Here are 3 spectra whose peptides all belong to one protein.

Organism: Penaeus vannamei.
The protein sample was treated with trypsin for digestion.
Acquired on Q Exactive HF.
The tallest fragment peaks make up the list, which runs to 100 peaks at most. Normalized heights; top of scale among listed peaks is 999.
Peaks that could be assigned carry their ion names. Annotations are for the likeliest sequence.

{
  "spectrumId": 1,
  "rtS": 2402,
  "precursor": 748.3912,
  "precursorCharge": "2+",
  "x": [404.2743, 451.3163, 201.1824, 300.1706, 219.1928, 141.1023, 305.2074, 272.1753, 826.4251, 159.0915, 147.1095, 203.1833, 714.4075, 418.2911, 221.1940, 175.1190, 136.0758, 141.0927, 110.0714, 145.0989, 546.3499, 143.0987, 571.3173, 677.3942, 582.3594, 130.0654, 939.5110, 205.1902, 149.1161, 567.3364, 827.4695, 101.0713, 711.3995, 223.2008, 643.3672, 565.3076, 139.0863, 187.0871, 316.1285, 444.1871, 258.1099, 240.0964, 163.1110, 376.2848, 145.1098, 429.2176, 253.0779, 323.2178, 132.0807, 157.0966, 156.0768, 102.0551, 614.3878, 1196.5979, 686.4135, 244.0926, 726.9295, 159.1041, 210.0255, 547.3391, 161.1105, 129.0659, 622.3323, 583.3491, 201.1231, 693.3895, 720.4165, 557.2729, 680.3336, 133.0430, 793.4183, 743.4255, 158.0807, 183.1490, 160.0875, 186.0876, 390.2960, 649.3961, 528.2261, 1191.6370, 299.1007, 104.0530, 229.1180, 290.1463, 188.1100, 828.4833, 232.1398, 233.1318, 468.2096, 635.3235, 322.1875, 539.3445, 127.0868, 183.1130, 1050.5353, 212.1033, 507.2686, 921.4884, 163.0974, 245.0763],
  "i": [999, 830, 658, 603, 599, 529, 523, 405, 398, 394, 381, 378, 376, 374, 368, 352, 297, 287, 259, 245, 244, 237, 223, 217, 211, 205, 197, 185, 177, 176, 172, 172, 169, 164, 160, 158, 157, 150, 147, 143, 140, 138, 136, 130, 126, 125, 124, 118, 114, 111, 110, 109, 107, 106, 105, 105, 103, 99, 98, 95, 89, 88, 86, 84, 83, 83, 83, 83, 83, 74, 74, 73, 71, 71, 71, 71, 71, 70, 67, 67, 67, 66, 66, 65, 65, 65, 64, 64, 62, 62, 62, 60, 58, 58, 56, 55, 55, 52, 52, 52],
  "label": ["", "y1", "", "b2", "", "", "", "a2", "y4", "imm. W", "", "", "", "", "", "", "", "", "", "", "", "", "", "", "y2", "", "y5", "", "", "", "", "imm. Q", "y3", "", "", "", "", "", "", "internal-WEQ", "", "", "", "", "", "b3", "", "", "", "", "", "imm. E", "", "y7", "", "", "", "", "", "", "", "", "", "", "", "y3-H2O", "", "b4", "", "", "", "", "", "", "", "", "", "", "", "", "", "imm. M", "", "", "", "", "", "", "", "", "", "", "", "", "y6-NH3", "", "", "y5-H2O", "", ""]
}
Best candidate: IWEQIDEMK[+304.2054] [0.99]

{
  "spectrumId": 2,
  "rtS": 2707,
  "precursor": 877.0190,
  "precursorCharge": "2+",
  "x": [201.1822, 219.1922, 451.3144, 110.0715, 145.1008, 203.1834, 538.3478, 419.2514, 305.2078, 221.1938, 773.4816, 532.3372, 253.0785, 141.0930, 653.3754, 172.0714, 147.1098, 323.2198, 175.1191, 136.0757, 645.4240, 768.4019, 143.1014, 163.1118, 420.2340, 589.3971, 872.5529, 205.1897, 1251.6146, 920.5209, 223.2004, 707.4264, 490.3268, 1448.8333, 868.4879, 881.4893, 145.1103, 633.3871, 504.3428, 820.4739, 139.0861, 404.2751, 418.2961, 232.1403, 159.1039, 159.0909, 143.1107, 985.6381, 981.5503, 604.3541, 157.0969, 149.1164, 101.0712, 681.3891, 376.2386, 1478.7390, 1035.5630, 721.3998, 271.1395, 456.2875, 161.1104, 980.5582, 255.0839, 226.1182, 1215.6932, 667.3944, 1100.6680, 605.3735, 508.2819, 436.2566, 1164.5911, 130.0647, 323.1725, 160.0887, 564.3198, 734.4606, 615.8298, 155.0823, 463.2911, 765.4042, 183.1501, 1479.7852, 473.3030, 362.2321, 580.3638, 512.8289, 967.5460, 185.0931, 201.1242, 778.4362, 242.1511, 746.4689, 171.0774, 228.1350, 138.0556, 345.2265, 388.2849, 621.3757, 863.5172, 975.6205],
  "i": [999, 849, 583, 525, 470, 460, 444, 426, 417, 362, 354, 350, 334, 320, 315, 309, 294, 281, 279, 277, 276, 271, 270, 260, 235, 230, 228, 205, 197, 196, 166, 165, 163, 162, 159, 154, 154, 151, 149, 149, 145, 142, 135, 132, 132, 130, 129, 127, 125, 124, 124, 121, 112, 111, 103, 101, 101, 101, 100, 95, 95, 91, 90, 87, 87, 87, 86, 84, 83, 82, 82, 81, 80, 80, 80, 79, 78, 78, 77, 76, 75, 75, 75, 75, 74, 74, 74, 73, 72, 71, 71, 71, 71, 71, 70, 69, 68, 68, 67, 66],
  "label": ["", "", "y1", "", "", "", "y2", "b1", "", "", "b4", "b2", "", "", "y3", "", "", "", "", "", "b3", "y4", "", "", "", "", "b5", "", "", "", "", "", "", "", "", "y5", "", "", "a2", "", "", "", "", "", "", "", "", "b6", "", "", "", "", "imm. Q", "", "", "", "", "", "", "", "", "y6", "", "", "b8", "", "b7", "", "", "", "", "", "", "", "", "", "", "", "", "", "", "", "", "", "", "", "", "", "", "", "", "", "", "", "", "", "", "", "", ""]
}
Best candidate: [+304.2054]-NLLQVLN[+0.9840]DSK[+304.2054] [0.99]

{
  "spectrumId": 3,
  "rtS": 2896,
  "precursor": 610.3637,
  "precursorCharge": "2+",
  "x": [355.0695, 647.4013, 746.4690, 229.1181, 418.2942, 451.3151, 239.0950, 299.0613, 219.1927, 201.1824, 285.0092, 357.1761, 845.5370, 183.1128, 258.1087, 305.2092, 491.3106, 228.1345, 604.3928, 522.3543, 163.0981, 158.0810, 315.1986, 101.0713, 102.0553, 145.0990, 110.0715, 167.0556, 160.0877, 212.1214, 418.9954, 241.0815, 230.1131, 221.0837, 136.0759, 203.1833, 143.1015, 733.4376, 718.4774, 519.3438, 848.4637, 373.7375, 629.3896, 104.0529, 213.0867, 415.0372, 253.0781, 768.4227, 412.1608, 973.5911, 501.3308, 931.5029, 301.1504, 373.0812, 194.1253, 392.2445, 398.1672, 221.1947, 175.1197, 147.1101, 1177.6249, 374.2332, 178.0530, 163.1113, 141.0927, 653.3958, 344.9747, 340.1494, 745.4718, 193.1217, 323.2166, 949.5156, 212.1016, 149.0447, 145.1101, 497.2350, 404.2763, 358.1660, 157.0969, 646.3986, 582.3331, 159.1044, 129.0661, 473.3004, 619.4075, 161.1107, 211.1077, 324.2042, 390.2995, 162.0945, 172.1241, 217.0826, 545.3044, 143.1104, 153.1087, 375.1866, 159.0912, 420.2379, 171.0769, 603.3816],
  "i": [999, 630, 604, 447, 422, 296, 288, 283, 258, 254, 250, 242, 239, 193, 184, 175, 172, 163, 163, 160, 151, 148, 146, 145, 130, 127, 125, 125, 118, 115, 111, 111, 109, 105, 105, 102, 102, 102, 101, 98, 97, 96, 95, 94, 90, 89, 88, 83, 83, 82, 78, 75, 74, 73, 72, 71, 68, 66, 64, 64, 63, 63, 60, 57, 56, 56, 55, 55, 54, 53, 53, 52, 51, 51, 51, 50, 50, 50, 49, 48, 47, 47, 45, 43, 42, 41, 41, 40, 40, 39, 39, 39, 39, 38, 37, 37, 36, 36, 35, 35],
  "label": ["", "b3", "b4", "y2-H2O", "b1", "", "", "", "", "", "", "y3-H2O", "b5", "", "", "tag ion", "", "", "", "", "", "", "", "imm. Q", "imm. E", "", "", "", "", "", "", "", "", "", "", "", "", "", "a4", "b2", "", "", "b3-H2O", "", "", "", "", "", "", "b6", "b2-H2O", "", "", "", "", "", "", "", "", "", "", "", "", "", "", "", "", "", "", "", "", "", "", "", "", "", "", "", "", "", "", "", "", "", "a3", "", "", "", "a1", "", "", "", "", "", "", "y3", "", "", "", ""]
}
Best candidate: [+304.2054]-ITQVVQEV [0.98]

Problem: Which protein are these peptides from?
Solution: Dynein heavy chain, cytoplasmic (C7M84_025389, A0A3R7PSP3).